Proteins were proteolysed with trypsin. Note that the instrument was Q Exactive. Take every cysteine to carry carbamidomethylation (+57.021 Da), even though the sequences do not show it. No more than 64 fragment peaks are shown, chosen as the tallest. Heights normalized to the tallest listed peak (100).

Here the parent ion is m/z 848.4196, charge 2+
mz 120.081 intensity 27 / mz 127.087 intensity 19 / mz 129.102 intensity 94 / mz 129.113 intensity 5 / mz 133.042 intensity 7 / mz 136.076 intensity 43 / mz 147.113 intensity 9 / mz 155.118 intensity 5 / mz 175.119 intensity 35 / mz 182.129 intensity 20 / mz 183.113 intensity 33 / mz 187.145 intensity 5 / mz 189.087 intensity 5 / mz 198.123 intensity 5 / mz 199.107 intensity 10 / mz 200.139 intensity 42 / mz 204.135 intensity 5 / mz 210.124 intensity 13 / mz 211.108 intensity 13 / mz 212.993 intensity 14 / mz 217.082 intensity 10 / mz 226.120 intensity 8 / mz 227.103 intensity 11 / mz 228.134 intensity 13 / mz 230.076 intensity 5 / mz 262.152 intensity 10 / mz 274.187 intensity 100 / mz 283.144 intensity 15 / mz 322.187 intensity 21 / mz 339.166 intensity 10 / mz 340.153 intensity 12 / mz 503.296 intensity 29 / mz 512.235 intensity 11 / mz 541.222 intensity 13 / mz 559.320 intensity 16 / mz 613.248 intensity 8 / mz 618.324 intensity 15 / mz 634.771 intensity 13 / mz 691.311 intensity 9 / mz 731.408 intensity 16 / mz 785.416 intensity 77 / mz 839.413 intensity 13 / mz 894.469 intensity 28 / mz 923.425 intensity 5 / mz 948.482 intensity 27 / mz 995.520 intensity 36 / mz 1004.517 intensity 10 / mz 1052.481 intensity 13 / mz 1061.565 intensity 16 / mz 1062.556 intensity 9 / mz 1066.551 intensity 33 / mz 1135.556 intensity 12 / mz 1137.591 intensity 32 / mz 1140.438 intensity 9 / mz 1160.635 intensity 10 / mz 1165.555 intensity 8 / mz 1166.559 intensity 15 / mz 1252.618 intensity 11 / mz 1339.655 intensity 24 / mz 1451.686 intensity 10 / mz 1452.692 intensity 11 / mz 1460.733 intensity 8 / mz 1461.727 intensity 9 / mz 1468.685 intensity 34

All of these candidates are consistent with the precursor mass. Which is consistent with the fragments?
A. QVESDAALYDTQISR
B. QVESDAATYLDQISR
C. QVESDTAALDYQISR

Choice B (QVESDAATYLDQISR).

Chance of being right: 90%
Assignments:
imm. R	129.113
imm. Y	136.076
y1	175.119
int(ES-CO)	189.087
a2	200.139
b2-H2O	210.124
b2-NH3	211.108
int(ES)	217.082
b2	228.134
y2	262.152
b3-H2O	339.166
b3-NH3	340.153
y4	503.296
b5-H2O	541.222
b6-NH3	613.248
y5	618.324
y6	731.408
precursor-H2O++	839.413
y7	894.469
y8	995.520
y9	1066.551
y10	1137.591
y11	1252.618
y12	1339.655
y13-NH3	1451.686
y13-NH3 M+1	1452.692
y13	1468.685
Likely co-fragmented peptide: IKDNYFYHGQDVLYPEIGDVR, charge 3, m/z 847.75; its peaks: y2 274.187, y5 559.320, y7 785.416, y8 948.482, y9 1061.565, y10 1160.635, y13 1460.733